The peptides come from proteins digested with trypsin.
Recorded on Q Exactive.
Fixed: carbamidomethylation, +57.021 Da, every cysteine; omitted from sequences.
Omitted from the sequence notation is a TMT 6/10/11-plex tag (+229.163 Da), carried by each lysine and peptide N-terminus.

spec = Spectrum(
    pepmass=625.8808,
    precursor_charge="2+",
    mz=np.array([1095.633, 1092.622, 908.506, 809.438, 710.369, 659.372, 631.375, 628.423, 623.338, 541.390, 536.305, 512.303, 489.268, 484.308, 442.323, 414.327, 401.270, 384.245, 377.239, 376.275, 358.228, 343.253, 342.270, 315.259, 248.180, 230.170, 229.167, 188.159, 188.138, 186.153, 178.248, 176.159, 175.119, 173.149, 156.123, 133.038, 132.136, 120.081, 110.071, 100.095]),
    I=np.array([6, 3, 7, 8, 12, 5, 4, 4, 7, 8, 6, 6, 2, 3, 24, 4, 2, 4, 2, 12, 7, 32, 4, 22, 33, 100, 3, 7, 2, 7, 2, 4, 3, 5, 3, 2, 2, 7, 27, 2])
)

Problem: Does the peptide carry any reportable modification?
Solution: No modifications to list.

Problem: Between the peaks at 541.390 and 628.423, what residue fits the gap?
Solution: That is a gap of 87.033, so it matches serine (S) (residue mass 87.032).

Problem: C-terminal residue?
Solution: Residue: lysine (K).

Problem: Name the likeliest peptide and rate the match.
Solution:
#1 IVVSSCK - confident

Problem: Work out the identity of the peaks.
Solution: 230.17 whole tag, 315.26 a1, 343.25 b1, 376.28 y1, 414.33 a2, 442.32 b2, 536.31 y2, 541.39 b3, 623.34 y3, 628.42 b4, 710.37 y4, 809.44 y5, 908.51 y6

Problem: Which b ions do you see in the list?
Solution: b1, b2, b3 and b4.

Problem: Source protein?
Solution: Protein NEDD1 (NEDD1, Q8NHV4), residues 59 to 65.

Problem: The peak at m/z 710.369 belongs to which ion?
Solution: m/z 710.369 is labelled y4, which refers to the last 4 residues (SSCK), charge 1+.

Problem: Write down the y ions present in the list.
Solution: y1, y2, y3, y4, y5 and y6.